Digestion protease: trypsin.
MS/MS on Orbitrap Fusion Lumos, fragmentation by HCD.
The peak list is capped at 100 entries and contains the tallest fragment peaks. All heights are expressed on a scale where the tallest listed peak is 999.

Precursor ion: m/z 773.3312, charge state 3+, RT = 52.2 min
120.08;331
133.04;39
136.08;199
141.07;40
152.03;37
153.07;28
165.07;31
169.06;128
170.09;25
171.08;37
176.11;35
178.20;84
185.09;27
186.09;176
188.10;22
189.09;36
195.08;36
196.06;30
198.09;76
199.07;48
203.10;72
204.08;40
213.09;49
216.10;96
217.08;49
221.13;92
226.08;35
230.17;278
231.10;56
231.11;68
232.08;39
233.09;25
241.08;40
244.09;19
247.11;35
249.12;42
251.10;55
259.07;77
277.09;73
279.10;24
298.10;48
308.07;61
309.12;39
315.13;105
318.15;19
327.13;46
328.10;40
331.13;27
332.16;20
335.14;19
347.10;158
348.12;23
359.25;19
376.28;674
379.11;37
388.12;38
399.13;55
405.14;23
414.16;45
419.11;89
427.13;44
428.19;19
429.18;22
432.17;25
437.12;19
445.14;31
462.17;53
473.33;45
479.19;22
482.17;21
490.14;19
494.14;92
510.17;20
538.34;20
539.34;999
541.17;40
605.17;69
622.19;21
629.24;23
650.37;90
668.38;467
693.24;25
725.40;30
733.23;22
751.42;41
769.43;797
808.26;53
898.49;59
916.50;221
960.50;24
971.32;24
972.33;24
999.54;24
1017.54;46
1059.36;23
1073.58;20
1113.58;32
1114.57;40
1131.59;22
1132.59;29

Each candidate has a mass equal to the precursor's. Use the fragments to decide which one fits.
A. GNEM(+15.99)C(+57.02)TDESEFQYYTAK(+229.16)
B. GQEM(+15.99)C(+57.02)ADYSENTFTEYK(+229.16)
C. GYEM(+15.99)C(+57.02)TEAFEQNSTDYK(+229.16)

The answer is GQEM(+15.99)C(+57.02)ADYSENTFTEYK(+229.16), option B. Counting the matched b and y ions gives 1 for A, 14 for B and 2 for C.

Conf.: near certain
Annotated peaks:
376.28,y1
539.34,y2
668.38,y3
769.43,y4
916.50,y5
1017.54,y6
1131.59,y7
186.09,b2
315.13,b3
462.17,b4
622.19,b5
693.24,b6
808.26,b7
971.32,b8
359.25,y1-NH3
650.37,y3-H2O
751.42,y4-H2O
898.49,y5-H2O
999.54,y6-H2O
1113.58,y7-H2O
1114.57,y7-NH3
169.06,b2-NH3
298.10,b3-NH3
445.14,b4-NH3
605.17,b5-NH3
629.24,b6-CH4SO
188.10,int(NT-CO)
189.09,int(SE-CO)
198.09,int(NT-H2O)
199.07,int(SE-H2O)
203.10,int(TE-CO)
204.08,int(C(+57.02)A-CO)
213.09,int(TE-H2O)
216.10,int(NT)
217.08,int(SE)
221.13,int(TF-CO)
226.08,int(EN-H2O)
231.10,int(TE)
231.11,int(TF-H2O)
232.08,int(C(+57.02)A)
233.09,int(YS-H2O)
244.09,int(EN)
249.12,int(TF)
251.10,int(YS)
259.07,int(EM(+15.99)-H2O)
277.09,int(EM(+15.99))
279.10,int(DY)
308.07,int(M(+15.99)C(+57.02))
331.13,int(SEN)
347.10,int(C(+57.02)AD)
379.11,int(M(+15.99)C(+57.02)A)
405.14,int(QEM(+15.99))
419.11,int(EM(+15.99)C(+57.02)-H2O)
432.17,int(SENT)
437.12,int(EM(+15.99)C(+57.02))
494.14,int(M(+15.99)C(+57.02)AD)
510.17,int(C(+57.02)ADY)
120.08,imm(F)
133.04,imm(C(cam))
136.08,imm(Y)
230.17,whole tag
972.33,b8 M+1
1132.59,y7 M+1